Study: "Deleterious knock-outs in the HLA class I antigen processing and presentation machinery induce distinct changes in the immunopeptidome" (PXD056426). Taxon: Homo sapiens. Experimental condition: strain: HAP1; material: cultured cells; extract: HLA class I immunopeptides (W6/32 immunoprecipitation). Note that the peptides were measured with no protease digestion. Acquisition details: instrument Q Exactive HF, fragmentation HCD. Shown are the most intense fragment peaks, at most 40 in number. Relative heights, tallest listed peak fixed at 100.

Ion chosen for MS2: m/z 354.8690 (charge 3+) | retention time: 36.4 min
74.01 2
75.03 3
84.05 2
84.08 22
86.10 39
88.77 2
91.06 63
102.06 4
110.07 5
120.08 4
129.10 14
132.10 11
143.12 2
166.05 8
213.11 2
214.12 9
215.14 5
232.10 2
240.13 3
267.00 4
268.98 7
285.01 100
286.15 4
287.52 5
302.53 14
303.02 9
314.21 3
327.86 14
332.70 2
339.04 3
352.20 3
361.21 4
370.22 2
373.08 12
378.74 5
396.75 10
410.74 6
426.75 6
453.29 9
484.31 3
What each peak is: Imm-L/I = 86.10, Imm-K-NH3 = 84.08, y(1) = 166.05, y(2)-CH4SO = 215.14, Imm-E = 102.06, y(5)-CH4SO = 484.31, b(2)-H2O = 240.13, y(3)-CH4SO = 314.21, Imm-E-H2O = 84.05
Candidates:
1) KEEKGIVLM[Oxidation] 40%
2) TLVVAGM[Oxidation]VGSI 10%
Measured neutral mass: 1061.585 Da